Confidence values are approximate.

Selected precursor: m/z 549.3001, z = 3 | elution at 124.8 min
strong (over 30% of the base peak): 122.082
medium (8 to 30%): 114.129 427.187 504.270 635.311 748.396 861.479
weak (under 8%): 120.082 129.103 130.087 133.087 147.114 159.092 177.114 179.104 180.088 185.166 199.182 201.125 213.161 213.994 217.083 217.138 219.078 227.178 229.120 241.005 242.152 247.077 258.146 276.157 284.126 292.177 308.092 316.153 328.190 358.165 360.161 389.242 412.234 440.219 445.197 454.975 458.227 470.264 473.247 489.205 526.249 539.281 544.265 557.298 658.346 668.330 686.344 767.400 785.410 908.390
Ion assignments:
147.114,y1 +K
276.157,y2 +E
389.242,y3 +L
504.270,y4 +D
635.311,y5 +M
748.396,y6 +I
861.479,y7 +L
242.152,b2 +LQ
458.227,b4 +SE
557.298,b5 +V
686.344,b6 +E
785.410,b7 +V
129.103,y1-H2O
130.087,y1-NH3
258.146,y2-H2O
440.219,b4-H2O
539.281,b5-H2O
668.330,b6-H2O
767.400,b7-H2O
658.346,a6
316.153,int SEV
328.190,int VEV
358.165,int EVE
360.161,int IMD
445.197,int SEVE
473.247,int LIMD
489.205,int MDLE
Candidate peptides: {"LQSEVEVLIMDLEK": "99%"}
Formula: C72H124N16O25S
Theoretical neutral mass: 1644.8644 Da
Precursor mass error: +8.5 ppm
Share of listed intensity explained: 39%
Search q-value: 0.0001
Precursor neutral mass: 1644.878 Da

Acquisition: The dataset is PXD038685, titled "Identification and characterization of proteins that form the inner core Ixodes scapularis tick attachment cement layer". Organisms in this study: Ixodes scapularis and Oryctolagus cuniculus. The sample: extract: urea protein extract, trypsin digest. Enzyme: trypsin. The peptides were measured on Q Exactive HF.